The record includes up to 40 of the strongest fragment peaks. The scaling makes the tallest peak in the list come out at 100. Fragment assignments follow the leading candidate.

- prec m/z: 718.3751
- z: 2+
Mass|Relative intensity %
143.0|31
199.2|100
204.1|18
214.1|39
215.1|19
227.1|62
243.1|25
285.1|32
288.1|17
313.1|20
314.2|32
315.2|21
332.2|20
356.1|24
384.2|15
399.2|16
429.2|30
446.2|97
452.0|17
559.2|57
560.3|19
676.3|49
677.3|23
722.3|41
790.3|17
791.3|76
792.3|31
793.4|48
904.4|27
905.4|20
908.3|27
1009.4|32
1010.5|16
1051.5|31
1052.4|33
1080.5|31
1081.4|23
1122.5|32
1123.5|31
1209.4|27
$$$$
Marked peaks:
199.2	a2
204.1	y2
227.1	b2
314.2	y3-H2O
332.2	y3
356.1	b3
399.2	a4
429.2	y4-NH3
446.2	y4
559.2	y5
560.3	y5 isotope
722.3	y6
793.4	y7
908.3	y8
1009.4	y9
1010.5	y9 isotope
1080.5	y10
1081.4	y10 isotope
1209.4	y11
Proposed peptides:
1. ILEATDAYINQGK [99%]
PTMs: none
Calculated mass: 1434.7355 Da
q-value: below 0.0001
Organism: Trichodesmium erythraeum
Precursor neutral mass: 1434.736 Da
Residues the ladder does not order: G12-K13

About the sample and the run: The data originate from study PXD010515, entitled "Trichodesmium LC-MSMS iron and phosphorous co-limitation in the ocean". The sample analysed here came from Trichodesmium erythraeum IMS101. Conditions of this sample: strain: IMS101. Enzyme: trypsin. For these measurements the instrument was Orbitrap Fusion. Fragment m/z values are accurate only to about 0.5.